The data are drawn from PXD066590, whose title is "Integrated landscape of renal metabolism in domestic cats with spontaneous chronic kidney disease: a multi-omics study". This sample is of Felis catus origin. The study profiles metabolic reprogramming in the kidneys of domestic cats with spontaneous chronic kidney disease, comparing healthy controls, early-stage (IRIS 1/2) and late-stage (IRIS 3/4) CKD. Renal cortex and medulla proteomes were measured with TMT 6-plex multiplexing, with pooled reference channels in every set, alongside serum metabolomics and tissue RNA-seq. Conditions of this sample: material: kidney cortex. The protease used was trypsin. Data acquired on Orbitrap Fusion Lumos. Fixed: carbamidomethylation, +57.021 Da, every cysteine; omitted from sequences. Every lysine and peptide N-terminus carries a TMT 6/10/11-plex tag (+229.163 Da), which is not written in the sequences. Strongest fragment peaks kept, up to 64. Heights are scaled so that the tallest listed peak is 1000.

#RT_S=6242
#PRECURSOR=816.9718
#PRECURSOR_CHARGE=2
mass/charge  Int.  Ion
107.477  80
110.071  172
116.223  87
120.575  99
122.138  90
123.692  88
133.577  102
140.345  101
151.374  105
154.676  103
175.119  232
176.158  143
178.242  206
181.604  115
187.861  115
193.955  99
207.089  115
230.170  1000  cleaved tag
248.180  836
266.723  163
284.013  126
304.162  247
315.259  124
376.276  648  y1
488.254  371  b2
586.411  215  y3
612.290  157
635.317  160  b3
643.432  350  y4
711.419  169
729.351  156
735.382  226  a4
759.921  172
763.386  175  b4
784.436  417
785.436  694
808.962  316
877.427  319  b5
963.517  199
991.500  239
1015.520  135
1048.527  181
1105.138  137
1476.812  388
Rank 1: EEFQNLGPIK
ID confidence: near certain, 99%
Monoisotopic mass: 1631.9289 Da; Precursor error: +0.1 ppm; Share of listed intensity explained: 33%; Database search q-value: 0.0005; Species: Felis catus; Neutral mass: 1631.929 Da; Residues whose order the peaks leave open: E1-E2, P8-I9